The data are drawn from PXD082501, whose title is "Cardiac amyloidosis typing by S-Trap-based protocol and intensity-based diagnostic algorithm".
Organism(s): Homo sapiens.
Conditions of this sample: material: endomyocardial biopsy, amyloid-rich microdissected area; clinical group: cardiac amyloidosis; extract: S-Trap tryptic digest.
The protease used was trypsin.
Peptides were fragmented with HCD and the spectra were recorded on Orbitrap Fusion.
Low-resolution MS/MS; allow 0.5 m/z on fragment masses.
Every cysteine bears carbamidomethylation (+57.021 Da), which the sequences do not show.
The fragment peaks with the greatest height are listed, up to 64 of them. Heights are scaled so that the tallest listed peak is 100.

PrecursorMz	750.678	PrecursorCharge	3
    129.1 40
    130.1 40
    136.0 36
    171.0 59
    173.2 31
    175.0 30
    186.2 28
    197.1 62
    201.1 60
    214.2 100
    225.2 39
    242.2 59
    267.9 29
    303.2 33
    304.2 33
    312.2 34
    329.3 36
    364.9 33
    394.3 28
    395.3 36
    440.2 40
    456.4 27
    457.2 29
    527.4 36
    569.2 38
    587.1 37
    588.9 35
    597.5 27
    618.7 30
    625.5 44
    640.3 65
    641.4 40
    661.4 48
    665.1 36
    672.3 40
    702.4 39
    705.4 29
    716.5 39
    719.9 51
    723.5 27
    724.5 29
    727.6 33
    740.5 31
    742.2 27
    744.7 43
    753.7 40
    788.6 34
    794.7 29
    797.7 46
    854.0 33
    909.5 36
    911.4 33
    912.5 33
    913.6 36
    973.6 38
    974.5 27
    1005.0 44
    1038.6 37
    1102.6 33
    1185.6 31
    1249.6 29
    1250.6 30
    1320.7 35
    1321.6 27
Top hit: QLSTDLSGQAFEDAM[Oxidation]AEHQR
Posterior probability: 0.99
Modified residues: oxidation on M15 | Elemental formula: C92H144N28O36S | Calculated mass: 2249.0019 Da | Intensity explained: 36% | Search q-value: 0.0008 | From protein: Myomesin-3 (MYOM3, Q5VTT5) | Organism: Homo sapiens | Residues whose order the peaks leave open: Q1-L2, D5-S7, G8-Q9, D13-A14
Peak assignments:
y1 175.0
a2 214.2
b2 242.2
y2 303.2
b3 329.3
y6++ 394.3
y3 440.2
y4 569.2
y10++ 625.5
y5 640.3
b14-H2O++ 723.5
precursor-H2O+++ 744.7
y13++ 753.7
y16++ 911.4
y8 973.6
y18++ 1005.0
b19++ 1038.6
y9 1102.6
y10 1249.6
y11 1320.7
y11 13C 1321.6